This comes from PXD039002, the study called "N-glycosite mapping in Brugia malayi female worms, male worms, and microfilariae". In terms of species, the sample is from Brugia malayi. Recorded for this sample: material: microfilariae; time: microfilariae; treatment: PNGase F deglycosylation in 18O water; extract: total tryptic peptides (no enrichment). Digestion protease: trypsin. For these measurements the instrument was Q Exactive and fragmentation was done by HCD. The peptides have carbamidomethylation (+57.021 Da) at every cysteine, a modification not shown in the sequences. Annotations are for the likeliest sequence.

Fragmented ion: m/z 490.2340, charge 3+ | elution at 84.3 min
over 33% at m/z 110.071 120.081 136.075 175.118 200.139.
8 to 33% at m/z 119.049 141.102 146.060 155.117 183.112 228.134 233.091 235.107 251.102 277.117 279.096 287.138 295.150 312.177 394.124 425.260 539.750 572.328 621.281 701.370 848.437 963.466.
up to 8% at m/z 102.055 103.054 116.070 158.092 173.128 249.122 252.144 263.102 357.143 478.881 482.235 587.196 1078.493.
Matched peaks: 175.118 (y1), 312.177 (y2), 425.260 (y3), 572.328 (y4), 701.370 (y5), 848.437 (y6), 963.466 (y7), 482.235 (y7²⁺), 1078.493 (y8), 539.750 (y8²⁺), 621.281 (y9²⁺), 228.134 (b2), 158.092 (y1-NH3), 295.150 (y2-NH3), 200.139 (a2), 235.107 (internal DF-CO), 249.122 (internal FE-CO), 251.102 (internal YD-CO), 263.102 (internal DF), 277.117 (internal FE), 279.096 (internal YD), 394.124 (internal YDD), 102.055 (E immonium), 110.071 (H immonium), 120.081 (F immonium), 136.075 (Y immonium)
Top hit: NIYDDFEFIHR
Assignment confidence: confident
PTMs: none | Precursor error: +1.3 ppm | Cleavages seen: 9 of 10 | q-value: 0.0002 | From protein: NADH dehydrogenase [ubiquinone] 1 alpha subcomplex subunit 13 (Bm2552, A0A0K0J6H0) | Protein positions: 139-149 | Residues whose order the peaks leave open: N1-I2